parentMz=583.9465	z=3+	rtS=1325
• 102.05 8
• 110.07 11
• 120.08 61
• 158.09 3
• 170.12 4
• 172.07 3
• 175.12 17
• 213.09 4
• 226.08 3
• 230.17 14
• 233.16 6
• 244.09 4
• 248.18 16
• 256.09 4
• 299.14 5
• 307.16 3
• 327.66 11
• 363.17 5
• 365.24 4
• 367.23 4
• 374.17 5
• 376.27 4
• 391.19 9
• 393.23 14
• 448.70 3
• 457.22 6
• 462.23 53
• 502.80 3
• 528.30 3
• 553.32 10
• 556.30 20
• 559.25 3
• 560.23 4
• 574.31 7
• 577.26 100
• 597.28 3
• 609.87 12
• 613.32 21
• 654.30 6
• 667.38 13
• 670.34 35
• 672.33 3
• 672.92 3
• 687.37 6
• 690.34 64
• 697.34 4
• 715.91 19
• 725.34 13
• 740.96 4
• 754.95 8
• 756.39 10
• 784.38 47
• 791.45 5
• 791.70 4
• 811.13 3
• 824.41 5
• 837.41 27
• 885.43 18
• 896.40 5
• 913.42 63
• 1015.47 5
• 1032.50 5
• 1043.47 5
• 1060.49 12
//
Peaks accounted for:
577.26  y5
690.34  y6
913.42  b6
120.08  immonium F
462.23  y4
784.38  b5
670.34  b4
837.41  y7
613.32  b3
556.30  b2
885.43  a6
175.12  y1
230.17  tag ion
393.23  b1
1060.49  b7
756.39  a5
391.19  y3
102.05  immonium E
1043.47  b7-NH3
896.40  b6-NH3
374.17  y3-NH3
1032.50  a7
365.24  a1
560.23  y5-NH3
244.09  int. NE
559.25  y5-H2O
172.07  int. GN
528.30  a2
158.09  y1-NH3
226.08  int. NE-H2O
672.33  y6-H2O
Candidate: (tmt)-YYGGNEFIDASER 99%
Chemical formula: C75[13C]4H113N18[15N]O26; Calculated monoisotopic mass: 1748.8209 Da; Precursor mass error: -1.8 ppm; Share of listed intensity explained: 75%; Backbone bonds with an ion: 11 of 12; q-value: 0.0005; From protein: Serine hydroxymethyltransferase (CTHT_0047070, G0S9T2); Taxon: Chaetomium thermophilum; Stretches of unproven order: S11-E12

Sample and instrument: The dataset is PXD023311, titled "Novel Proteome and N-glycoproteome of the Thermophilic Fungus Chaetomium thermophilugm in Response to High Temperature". The sample material stems from Thermochaetoides thermophila. Recorded for this sample: strain: CGMCC 3.17990; material: mycelium; medium: CCM medium; time: 3 days growth; temperature: 30, 50 and 55 °C mixed in one TMT set; fraction: 6. Digestion: trypsin. Spectra were recorded on Q Exactive Plus using HCD fragmentation.